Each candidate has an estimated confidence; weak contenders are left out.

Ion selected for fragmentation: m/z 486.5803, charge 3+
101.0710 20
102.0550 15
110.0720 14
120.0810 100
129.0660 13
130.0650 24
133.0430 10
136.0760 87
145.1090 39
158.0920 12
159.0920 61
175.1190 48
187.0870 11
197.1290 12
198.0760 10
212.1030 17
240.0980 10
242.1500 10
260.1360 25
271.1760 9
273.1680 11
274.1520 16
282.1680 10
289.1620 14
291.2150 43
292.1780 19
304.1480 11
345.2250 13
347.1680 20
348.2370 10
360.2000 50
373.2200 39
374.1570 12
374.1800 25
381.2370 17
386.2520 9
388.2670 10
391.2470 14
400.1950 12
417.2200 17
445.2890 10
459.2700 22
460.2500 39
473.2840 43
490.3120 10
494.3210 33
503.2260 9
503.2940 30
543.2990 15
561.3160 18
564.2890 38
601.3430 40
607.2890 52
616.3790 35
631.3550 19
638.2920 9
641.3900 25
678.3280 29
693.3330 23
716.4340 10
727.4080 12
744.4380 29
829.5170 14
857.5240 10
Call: [+144.1021]-FVSTWEFQNR
Confidence: secure
Modifications: an iTRAQ 4-plex tag on the N-terminus
Chemical formula: C65[13C]3H96N17[15N]O18
Calculated monoisotopic mass: 1456.7221 Da
Intensity explained: 31%
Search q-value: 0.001
Protein match: A kinase (PRKA) anchor protein 14 (Akap14, Q3V0I7)
Protein's organism: Mus musculus
Measured neutral mass: 1456.719 Da
Fragment annotation: [(175.1190, "y1"), (289.1620, "y2"), (417.2200, "y3"), (564.2890, "y4"), (693.3330, "y5"), (347.1680, "y5 2+"), (292.1780, "b1"), (391.2470, "b2"), (158.0920, "y1-NH3"), (400.1950, "y3-NH3"), (561.3160, "b4-H2O"), (101.0710, "imm(Q)"), (102.0550, "imm(E)"), (120.0810, "imm(F)"), (159.0920, "imm(W)"), (145.1090, "cleaved tag")]

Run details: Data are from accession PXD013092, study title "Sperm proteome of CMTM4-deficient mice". Species: Mus musculus. Recorded for this sample: material: sperm; itraq mix: Cmtm4 knockout and wild type. The protease used was trypsin. Instrument: Q Exactive.